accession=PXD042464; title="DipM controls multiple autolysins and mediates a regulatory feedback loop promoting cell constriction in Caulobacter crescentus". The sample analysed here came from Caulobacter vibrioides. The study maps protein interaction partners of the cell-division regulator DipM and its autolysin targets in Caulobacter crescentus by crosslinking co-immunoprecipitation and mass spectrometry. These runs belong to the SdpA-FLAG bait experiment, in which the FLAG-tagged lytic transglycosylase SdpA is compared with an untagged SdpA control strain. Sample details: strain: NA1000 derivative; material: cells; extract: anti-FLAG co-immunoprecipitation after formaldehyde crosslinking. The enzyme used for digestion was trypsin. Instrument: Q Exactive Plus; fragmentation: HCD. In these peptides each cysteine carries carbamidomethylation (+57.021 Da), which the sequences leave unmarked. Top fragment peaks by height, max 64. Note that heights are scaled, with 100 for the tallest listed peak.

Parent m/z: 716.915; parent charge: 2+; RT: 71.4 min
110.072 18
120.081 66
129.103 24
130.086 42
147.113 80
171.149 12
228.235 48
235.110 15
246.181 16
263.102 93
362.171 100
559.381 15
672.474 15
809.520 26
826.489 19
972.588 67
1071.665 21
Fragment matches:
110.07 → H immonium
120.08 → F immonium
129.10 → y1-H2O
130.09 → y1-NH3
147.11 → y1
235.11 → a2
246.18 → y2
263.10 → b2
362.17 → b3
559.38 → y5
809.52 → y7
972.59 → y8
1071.67 → y9
First choice: FDVVYHLLSLVK
Confidence: 99%
Close rivals: none in contention
Mods: none | Share of listed intensity explained: 86% | Cleavages seen: 7 of 11 | Protein: NADH-quinone oxidoreductase subunit C (nuoC, Q9A6X2) | Position in protein: 71-82 | Neutral mass: 1431.815 Da